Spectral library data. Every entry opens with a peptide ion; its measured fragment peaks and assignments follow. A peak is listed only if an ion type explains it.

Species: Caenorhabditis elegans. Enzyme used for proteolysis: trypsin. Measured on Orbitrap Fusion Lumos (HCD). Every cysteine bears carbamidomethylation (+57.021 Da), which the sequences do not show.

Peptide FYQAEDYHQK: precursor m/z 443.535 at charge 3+
110.071 9 immonium H
120.081 98 immonium F
136.076 100 immonium Y
257.162 14 y2-H2O
258.146 26 y2-NH3
266.125 15 internal-HQ
275.173 20 y2
283.145 78 a2
288.152 9 y4^2+
292.131 21 internal-YQ
301.130 11 internal-YH
311.140 10 b2
401.182 13 y6-H2O^2+
412.232 32 y3
416.158 8 internal-DYH
429.190 8 internal-YHQ
445.706 8 y7^2+
500.730 34 y8-H2O^2+
501.226 43 y8-NH3^2+
544.218 9 internal-DYHQ
575.296 33 y4
690.323 30 y5
801.357 12 y6-H2O
819.365 23 y6
890.403 49 y7
1001.435 13 y8-NH3
ID confidence: 99%

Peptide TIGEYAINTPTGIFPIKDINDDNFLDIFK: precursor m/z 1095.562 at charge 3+
136.076 15 immonium Y
187.145 100 a2
215.140 34 b2
235.109 13 internal-YA
272.162 20 b3
294.183 27 y2
350.137 32 internal-GEY
369.213 16 internal-PTGI
401.208 16 b4
407.265 15 y3
421.175 23 internal-GEYA
516.285 16 internal-PTGIF
522.297 17 y4
546.262 13 b5-H2O
617.298 26 b6-H2O
798.897 12 y13^2+
896.492 16 y7
977.510 22 y16^2+
1011.517 17 y8
1161.605 38 y20^2+
1240.589 18 y10
1260.648 16 y22-NH3^2+
1269.149 27 y22^2+
1325.690 13 y23^2+
1353.679 14 y11
1468.699 15 y12
1806.928 32 y15
1953.994 13 y16
1955.000 17 y16 M+1
ID confidence: 99%